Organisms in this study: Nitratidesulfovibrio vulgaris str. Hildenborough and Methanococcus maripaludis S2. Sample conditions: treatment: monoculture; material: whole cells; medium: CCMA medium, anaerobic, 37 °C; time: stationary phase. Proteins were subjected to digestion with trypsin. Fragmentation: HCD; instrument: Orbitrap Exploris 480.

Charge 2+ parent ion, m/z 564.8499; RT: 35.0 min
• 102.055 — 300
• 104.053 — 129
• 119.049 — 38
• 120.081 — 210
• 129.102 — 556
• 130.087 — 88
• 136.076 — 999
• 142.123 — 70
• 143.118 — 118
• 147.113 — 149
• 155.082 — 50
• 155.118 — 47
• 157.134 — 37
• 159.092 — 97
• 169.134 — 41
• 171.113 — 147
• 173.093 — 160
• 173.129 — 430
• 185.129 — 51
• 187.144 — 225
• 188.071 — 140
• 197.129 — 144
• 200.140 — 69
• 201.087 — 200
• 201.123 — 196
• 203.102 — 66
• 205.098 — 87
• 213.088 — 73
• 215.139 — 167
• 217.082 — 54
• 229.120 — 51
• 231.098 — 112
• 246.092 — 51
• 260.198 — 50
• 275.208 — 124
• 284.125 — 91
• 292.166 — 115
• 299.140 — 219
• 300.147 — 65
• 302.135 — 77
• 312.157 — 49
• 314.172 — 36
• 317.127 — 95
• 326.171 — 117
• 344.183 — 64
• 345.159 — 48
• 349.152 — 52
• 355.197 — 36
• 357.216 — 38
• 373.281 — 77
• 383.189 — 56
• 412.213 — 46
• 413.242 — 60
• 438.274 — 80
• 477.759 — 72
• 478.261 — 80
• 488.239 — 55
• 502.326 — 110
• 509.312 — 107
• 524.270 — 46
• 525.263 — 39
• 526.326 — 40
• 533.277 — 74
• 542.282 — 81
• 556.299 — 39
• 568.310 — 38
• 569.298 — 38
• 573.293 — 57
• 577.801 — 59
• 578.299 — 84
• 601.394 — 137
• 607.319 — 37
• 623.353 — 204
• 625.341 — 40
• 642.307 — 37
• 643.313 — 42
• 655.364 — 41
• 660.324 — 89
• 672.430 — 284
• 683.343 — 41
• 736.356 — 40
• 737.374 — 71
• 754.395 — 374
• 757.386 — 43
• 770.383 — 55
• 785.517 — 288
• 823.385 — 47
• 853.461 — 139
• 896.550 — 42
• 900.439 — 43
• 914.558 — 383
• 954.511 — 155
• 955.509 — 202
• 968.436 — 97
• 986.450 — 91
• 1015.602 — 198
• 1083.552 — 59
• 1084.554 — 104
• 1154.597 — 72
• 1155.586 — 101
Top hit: LTELAVELLK
P(correct): 99%
Also possible: none
Elemental formula: C52H93N11O16; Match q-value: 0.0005; Taxon: Methanococcus maripaludis; Measured neutral mass: 1127.685 Da; Residues the ladder does not order: none
Assigned peaks: y1 at 147.113; y2 at 260.198; y3 at 373.281; y4 at 502.326; y5 at 601.394; y6 at 672.430; y7 at 785.517; y8 at 914.558; y9 at 1015.602; b2 at 215.139; b3 at 344.183; y1-H2O at 129.102; y1-NH3 at 130.087; y8-H2O at 896.550; b2-H2O at 197.129; b3-H2O at 326.171; a2 at 187.144; internal-ELA at 314.172; internal-ELAV at 413.242; immonium E at 102.055
Another precursor seems to contribute: YYKLDSESIAETVMNAYKK, 4+, precursor 564.04. Ions: y2 at 275.208; y3 at 438.274; y4 at 509.312; b4 at 568.310; y5 at 623.353; b5 at 683.343; y6 at 754.395; y7 at 853.461; y8 at 954.511; b8 at 986.450; y9 at 1083.552; y10 at 1154.597